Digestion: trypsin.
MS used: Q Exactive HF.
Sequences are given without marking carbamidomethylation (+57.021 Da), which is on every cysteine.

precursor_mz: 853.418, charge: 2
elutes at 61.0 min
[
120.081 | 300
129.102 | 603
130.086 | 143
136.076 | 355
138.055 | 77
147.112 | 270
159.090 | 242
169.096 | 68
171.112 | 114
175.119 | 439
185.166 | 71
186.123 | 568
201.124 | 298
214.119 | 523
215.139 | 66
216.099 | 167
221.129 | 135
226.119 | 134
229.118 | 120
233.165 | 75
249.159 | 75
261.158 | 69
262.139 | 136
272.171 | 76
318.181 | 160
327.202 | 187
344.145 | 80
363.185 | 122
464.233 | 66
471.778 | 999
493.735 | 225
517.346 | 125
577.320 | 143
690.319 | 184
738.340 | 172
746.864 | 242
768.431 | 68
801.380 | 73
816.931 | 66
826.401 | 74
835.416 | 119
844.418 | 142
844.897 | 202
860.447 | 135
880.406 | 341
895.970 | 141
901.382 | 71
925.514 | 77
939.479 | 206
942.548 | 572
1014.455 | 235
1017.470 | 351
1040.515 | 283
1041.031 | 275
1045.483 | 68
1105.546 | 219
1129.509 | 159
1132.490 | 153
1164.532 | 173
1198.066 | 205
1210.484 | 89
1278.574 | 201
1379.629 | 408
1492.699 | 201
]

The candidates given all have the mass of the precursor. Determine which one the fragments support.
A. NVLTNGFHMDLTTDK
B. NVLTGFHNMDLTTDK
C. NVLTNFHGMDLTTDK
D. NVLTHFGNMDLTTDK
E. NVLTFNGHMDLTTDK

C fits best.

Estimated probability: 99%
Matched peaks:
120.081: F immonium
129.102: y1-H2O+
130.086: y1-NH3+
147.112: y1+
186.123: a2+
214.119: b2+
262.139: y2+
327.202: b3+
363.185: y3+
464.233: y4+
577.320: y5+
690.319: y12++
738.340: y13-NH3++
746.864: y13++
844.418: p-H2O++
844.897: p-NH3++
880.406: y8+
1017.470: y9+
1129.509: b10+
1164.532: y10+
1278.574: y11+
1379.629: y12+
1492.699: y13+